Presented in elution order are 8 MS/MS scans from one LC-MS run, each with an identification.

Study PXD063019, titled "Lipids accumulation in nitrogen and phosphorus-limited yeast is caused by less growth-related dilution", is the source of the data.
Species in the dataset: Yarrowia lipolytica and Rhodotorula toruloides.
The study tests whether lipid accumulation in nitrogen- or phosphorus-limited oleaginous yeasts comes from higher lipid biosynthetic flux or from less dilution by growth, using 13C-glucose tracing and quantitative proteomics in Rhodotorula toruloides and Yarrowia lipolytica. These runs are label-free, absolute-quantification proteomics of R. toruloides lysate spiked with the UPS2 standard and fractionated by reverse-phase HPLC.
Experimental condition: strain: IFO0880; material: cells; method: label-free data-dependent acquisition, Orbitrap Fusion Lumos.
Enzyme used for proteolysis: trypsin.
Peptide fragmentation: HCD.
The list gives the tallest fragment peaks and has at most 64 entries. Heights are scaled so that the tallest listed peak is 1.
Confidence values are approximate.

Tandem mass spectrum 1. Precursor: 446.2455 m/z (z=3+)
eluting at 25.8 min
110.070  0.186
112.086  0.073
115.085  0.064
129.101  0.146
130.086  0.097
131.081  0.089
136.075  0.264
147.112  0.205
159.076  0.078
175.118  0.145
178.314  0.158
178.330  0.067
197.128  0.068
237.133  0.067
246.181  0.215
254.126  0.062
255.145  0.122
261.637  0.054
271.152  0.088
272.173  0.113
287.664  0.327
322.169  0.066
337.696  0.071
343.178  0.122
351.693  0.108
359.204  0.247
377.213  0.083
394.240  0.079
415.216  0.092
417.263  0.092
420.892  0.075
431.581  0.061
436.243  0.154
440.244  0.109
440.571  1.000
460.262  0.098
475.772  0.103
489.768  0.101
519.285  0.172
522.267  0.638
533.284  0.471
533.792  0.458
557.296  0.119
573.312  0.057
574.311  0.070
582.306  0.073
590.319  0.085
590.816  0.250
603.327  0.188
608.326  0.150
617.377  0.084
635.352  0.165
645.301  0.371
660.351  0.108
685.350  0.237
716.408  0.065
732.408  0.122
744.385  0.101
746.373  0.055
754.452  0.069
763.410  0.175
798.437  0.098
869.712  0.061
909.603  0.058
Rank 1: NRFRQIYSPR
Certainty: near certain
Mods: none
Formula: C59H93N21O15
Residues the ladder does not order: N1-R2
Ion assignments: y1 at 175.118, y2 at 272.173, y3 at 359.204, y4 at 522.267, y4 2+ at 261.637, y5 at 635.352, y6 at 763.410, y7 2+ at 460.262, y8 2+ at 533.792, b2 at 271.152, b4 2+ at 287.664, b5 2+ at 351.693, b7 2+ at 489.768, b8 2+ at 533.284, y2-NH3 at 255.145, y9-NH3 2+ at 603.327, b2-NH3 at 254.126, b4-NH3 at 557.296, b5-NH3 at 685.350, b5-NH3 2+ at 343.178, b6-NH3 at 798.437, parent-H2O 3+ at 440.244, parent-NH3 3+ at 440.571, imm R-NH3 at 112.086, imm Y at 136.075

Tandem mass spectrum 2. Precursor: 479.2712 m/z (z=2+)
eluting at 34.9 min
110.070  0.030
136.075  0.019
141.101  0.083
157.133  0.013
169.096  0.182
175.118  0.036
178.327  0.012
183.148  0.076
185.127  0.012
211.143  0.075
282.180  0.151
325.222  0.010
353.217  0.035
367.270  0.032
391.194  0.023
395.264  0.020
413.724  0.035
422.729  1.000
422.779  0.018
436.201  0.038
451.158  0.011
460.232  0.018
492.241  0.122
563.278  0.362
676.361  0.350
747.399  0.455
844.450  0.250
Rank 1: IPAIATSER
Certainty: near certain
Mods: none
Formula: C41H72N12O14
Residues the ladder does not order: S7-E8
Ion assignments: y1 at 175.118, y3 at 391.194, y4 at 492.241, y5 at 563.278, y6 at 676.361, y7 at 747.399, y8 at 844.450, y8 2+ at 422.729, b2 at 211.143, b3 at 282.180, b4 at 395.264, y8-H2O 2+ at 413.724, a2 at 183.148, a4 at 367.270, int(PA-CO) at 141.101, int(AI-CO) at 157.133, int(PA) at 169.096, int(AI) at 185.127, int(PAIA) at 353.217

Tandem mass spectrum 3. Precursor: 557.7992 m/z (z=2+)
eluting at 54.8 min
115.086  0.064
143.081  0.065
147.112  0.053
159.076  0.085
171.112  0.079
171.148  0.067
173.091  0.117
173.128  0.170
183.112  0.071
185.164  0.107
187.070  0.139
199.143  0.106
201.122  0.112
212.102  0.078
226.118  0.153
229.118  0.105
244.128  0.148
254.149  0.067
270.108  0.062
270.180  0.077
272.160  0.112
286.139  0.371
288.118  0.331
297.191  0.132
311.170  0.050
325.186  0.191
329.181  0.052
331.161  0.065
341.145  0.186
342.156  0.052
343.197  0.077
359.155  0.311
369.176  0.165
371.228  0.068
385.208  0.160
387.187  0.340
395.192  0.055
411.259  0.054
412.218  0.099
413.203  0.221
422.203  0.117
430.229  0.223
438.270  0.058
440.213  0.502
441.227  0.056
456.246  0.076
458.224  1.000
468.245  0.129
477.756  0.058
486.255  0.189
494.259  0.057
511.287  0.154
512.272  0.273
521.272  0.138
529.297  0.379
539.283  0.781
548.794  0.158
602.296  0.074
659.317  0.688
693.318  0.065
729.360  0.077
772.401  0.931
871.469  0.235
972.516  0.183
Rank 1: AATVLGGC(+125.05)GIK
Certainty: near certain
Mods: N-ethylmaleimide on C8
Formula: C48H83N13O15S
Residues the ladder does not order: G7-I10
Ion assignments: y1 at 147.112, y5 at 602.296, y6 at 659.317, y7 at 772.401, y8 at 871.469, y9 at 972.516, b2 at 143.081, b3 at 244.128, b4 at 343.197, y9-H2O 2+ at 477.756, b3-H2O at 226.118, b4-H2O at 325.186, b5-H2O at 438.270, a2 at 115.086, parent-H2O 2+ at 548.794, int(ATV-H2O) at 254.149, int(VLG) at 270.180, int(ATV) at 272.160, int(TVLG) at 371.228

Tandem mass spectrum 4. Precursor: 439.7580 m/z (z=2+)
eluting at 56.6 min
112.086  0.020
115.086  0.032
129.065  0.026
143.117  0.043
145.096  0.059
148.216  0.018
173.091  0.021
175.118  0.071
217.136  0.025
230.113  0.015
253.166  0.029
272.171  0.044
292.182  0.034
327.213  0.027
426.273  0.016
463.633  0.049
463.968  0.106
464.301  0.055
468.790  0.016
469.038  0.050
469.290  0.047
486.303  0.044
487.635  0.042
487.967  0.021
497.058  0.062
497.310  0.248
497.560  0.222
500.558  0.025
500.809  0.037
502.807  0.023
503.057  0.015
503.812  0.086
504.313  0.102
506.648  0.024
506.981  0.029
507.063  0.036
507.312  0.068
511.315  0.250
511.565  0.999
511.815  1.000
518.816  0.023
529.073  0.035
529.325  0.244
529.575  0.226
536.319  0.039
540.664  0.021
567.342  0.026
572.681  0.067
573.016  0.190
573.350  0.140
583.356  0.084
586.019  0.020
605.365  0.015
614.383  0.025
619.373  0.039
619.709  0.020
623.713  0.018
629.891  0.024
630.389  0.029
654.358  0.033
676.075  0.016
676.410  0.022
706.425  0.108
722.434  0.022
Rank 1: TAGLTIFR
Certainty: very likely
Mods: none
Formula: C40H67N11O11
Residues the ladder does not order: T1-A2, T5-F7
Ion assignments: y1 at 175.118, y4 at 536.319, y6 at 706.425, b2 at 173.091, b3 at 230.113, a2 at 145.096, imm R-NH3 at 112.086

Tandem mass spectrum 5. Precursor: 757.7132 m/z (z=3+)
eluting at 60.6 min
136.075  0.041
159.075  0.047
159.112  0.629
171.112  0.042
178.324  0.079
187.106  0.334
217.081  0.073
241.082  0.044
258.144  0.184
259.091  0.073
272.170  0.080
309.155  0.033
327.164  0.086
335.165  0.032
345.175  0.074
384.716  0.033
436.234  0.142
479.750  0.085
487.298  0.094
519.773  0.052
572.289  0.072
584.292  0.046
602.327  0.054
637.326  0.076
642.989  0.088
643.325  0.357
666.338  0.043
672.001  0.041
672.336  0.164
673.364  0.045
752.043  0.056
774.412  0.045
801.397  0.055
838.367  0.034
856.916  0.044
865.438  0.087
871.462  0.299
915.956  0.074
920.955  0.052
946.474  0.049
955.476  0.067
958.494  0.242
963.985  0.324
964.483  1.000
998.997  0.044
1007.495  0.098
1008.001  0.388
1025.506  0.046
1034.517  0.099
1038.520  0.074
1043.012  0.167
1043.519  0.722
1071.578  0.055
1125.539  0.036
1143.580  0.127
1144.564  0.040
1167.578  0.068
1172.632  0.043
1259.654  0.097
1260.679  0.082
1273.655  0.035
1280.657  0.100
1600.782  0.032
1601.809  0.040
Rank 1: SVASPTQC(+125.05)LSTISPTADSPRK
Certainty: near certain
Mods: N-ethylmaleimide on C8
Formula: C95H159N27O35S
Residues the ladder does not order: S1-V2, P5-Q7, C8-L9, S18-K21
Ion assignments: y4 at 487.298, y5 at 602.327, y6 at 673.364, y7 at 774.412, y8 at 871.462, y8 2+ at 436.234, y9 at 958.494, y9 2+ at 479.750, y10 at 1071.578, y11 at 1172.632, y12 at 1259.654, y14 at 1600.782, y17 2+ at 963.985, y18 2+ at 1007.495, y18 3+ at 672.001, y19 2+ at 1043.012, b2 at 187.106, b3 at 258.144, b4 at 345.175, y17-NH3 2+ at 955.476, y18-NH3 2+ at 998.997, y19-NH3 2+ at 1034.517, b4-H2O at 327.164, a2 at 159.112, parent-NH3 3+ at 752.043, int(AS) at 159.075, int(VA) at 171.112

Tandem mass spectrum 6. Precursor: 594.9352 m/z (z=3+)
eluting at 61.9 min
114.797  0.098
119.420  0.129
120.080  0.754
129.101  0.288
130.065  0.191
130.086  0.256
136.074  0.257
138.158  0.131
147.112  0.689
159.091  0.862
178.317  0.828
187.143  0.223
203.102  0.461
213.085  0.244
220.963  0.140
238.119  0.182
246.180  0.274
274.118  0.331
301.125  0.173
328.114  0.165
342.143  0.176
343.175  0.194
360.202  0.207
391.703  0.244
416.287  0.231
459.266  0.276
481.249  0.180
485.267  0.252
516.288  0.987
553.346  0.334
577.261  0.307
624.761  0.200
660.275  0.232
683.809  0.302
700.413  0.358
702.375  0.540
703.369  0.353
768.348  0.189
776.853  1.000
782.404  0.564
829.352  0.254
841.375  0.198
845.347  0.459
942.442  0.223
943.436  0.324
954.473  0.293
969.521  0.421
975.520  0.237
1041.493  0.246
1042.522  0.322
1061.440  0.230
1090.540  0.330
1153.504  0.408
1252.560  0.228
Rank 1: TEWNVC(+125.05)TMNEFRK
Certainty: near certain
Mods: N-ethylmaleimide on C6
Formula: C77H115N21O24S2
Residues the ladder does not order: C6-R12
Ion assignments: y1 at 147.112, y8 at 1153.504, y8 2+ at 577.261, y9 at 1252.560, y10 2+ at 683.809, y11 2+ at 776.853, y12 2+ at 841.375, y1-H2O at 129.101, y1-NH3 at 130.086, y11-NH3 2+ at 768.348, b2-H2O at 213.085, a2 at 203.102, imm F at 120.080, imm W at 159.091

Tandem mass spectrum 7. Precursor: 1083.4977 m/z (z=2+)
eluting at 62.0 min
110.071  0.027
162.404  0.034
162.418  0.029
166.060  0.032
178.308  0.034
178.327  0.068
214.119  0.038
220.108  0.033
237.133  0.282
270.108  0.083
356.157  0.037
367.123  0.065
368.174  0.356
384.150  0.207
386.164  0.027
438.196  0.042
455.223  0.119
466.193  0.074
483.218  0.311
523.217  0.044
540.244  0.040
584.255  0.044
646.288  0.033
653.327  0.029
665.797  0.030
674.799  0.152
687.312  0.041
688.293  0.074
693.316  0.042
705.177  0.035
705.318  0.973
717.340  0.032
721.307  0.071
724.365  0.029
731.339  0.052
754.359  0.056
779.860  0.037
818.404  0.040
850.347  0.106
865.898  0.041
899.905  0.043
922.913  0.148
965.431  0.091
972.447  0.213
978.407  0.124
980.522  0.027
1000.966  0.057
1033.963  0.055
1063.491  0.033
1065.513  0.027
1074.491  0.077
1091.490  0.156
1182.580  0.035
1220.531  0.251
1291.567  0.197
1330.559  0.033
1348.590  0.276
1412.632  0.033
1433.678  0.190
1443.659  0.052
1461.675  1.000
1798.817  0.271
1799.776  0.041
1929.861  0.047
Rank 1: VHMPESSTDSDLLSEDYLK
Certainty: very likely
Mods: none
Formula: C92H144N22O36S
Residues the ladder does not order: P4-D9, S10-D11, S14-K19
Ion assignments: y6 at 754.359, y8 at 980.522, y10 at 1182.580, y16 at 1798.817, y16 2+ at 899.905, y17 at 1929.861, y17 2+ at 965.431, y18 2+ at 1033.963, b2 at 237.133, b3 at 368.174, b13 at 1412.632, parent-H2O 2+ at 1074.491, imm H at 110.071

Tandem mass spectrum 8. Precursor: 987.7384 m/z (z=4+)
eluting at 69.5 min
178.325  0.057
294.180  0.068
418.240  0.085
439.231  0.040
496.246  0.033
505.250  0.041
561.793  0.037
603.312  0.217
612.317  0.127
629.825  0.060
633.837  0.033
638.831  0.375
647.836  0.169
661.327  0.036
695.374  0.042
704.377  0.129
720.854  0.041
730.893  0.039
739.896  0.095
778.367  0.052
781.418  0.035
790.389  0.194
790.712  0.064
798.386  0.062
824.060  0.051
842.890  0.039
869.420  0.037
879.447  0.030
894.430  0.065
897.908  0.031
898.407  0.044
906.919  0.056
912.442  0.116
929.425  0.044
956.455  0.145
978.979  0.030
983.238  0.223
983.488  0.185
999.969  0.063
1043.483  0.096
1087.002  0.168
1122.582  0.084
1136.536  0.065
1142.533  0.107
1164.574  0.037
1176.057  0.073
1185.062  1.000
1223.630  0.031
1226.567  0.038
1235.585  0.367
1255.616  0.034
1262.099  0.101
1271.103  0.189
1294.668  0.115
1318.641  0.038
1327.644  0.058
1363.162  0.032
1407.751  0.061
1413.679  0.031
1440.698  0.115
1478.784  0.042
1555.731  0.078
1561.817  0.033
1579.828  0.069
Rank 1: TLSHPTSTSPITALATPVSSSVQEDGQIWSAHQDGSVR
Certainty: near certain
Mods: none
Formula: C168H267N49O61
Residues the ladder does not order: T1-H4, P5-S9, S21-V22, G26-Q27, Q33-D34, G35-R38
Ion assignments: y4 at 418.240, y6 at 661.327, y7 at 798.386, y8 at 869.420, y9 at 956.455, y10 at 1142.533, y11 at 1255.616, y13 at 1440.698, y13 2+ at 720.854, y14 at 1555.731, y14 2+ at 778.367, y15 2+ at 842.890, y16 2+ at 906.919, y18 2+ at 999.969, y19 2+ at 1043.483, y20 2+ at 1087.002, y21 2+ at 1136.536, y22 2+ at 1185.062, y23 2+ at 1235.585, y23 3+ at 824.060, y24 2+ at 1271.103, y25 2+ at 1327.644, y26 2+ at 1363.162, y27 2+ at 1413.679, b4 at 439.231, b9 at 912.442, b10 2+ at 505.250, b11 at 1122.582, b11 2+ at 561.793, b12 at 1223.630, b12 2+ at 612.317, b13 at 1294.668, b13 2+ at 647.836, b14 at 1407.751, b14 2+ at 704.377, b15 at 1478.784, b15 2+ at 739.896, b16 at 1579.828, y16-H2O 2+ at 897.908, y16-NH3 2+ at 898.407, y22-H2O 2+ at 1176.057, y23-H2O 2+ at 1226.567, y24-H2O 2+ at 1262.099, y25-H2O 2+ at 1318.641, b9-H2O at 894.430, b10-H2O 2+ at 496.246, b12-H2O 2+ at 603.312, b13-H2O 2+ at 638.831, b14-H2O 2+ at 695.374, b15-H2O 2+ at 730.893, b16-H2O at 1561.817, b16-H2O 2+ at 781.418, parent-H2O 4+ at 983.238, parent-NH3 4+ at 983.488